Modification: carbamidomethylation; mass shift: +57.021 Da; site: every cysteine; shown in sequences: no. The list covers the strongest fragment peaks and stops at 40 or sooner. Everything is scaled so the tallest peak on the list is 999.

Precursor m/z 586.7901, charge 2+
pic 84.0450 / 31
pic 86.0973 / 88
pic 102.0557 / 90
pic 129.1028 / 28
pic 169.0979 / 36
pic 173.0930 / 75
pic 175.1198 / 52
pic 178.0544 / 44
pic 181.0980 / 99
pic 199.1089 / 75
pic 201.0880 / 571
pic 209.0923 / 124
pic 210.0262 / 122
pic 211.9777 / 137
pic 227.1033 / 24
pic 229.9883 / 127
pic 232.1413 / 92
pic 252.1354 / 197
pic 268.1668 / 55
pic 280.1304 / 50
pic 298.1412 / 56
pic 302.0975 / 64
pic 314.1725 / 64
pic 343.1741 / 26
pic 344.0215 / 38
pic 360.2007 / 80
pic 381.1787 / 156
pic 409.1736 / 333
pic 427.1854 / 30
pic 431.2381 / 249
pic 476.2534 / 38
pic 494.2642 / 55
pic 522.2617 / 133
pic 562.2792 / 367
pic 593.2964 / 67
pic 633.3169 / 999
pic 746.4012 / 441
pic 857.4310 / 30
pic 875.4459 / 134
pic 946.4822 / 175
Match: EPAEIAMAQGR, very high
Chemical formula: C48H81N15O17S
Calculated mass: 1171.5656 Da
Error: +0.1 ppm
Intensity explained: 77%
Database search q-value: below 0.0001
Precursor neutral mass: 1171.566 Da
Order not shown by the fragments: E1-P2
Assignments: 633.3169 y(6) | 201.0880 AE internal | 746.4012 y(7) | 562.2792 y(5) | 409.1736 b(4)-H2O | 431.2381 y(4) | 946.4822 y(9) | 875.4459 y(8) | 209.0923 b(2)-H2O | 232.1413 y(2) | 102.0557 a(1) | 86.0973 immonium L/I | 360.2007 y(3) | 173.0930 AE-CO internal | 199.1089 a(2) | 593.2964 b(6)-H2O | 314.1725 AEI internal | 298.1412 b(3) | 175.1198 y(1) | 280.1304 b(3)-H2O | 169.0979 PA internal | 84.0450 immonium E-H2O | 857.4310 y(8)-H2O | 427.1854 b(4) | 343.1741 y(3)-NH3 | 227.1033 b(2)

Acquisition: The proteins were cleaved with trypsin. Spectra from Q Exactive.